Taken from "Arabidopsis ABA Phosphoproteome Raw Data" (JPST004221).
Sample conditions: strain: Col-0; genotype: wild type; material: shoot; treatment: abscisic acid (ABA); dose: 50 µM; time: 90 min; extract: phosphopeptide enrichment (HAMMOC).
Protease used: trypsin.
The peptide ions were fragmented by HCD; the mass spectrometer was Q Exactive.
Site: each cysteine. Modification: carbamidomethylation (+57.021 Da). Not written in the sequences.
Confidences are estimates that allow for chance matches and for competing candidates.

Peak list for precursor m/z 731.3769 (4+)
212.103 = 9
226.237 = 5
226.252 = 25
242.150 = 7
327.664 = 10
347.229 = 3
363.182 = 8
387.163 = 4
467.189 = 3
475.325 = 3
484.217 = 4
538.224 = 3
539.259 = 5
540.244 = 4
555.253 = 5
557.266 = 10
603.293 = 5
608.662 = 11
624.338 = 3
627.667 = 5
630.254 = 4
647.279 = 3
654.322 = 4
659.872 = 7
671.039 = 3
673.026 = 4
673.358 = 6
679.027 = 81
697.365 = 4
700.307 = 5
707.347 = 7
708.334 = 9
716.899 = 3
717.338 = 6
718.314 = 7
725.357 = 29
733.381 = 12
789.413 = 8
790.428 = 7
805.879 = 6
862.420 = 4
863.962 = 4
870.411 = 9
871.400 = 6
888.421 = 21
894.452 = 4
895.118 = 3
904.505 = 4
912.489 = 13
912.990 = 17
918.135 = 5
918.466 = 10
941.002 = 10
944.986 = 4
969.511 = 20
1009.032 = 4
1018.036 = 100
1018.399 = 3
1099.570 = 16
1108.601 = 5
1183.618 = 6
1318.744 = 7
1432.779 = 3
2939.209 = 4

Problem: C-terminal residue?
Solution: K (lysine).

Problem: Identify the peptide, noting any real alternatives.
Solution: GLAGSGNPAYPGGPFFNPLGFGKDEKSLK
Estimated probability: 99%

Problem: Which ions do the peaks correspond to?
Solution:
- 1018.04: y19^2+
- 679.03: y19^3+
- 725.36: b9
- 888.42: b10
- 969.51: y18^2+
- 912.99: y16^2+ isotope
- 1099.57: y20^2+
- 912.49: y16^2+
- 733.38: y20^3+
- 608.66: y16^3+
- 918.47: y27^3+ isotope
- 941.00: y17^2+
- 557.27: b7
- 708.33: b9-NH3
- 870.41: b10-H2O
- 212.10: NP internal
- 789.41: y22^3+
- 242.15: b3
- 1318.74: y12
- 790.43: y14^2+
- 659.87: y12^2+
- 707.35: b9-H2O
- 871.40: b10-NH3
- 1183.62: y22^2+
- 1108.60: y10
- 603.29: PFFNP internal
- 627.67: y17^3+
- 918.14: y27^3+
- 539.26: b7-H2O
- 1009.03: y19-H2O^2+
- 540.24: b7-NH3
- 697.37: a9
- 894.45: y26^3+
- 654.32: b8
- 863.96: y15^2+
- 904.51: y8
- 1432.78: y13
- 475.33: y4
- 716.90: y13^2+
- 347.23: y3

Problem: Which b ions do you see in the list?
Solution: b3, b7, b8, b9 and b10.

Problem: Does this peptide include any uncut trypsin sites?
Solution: The chain stayed uncut after K23 and K26, which makes 2.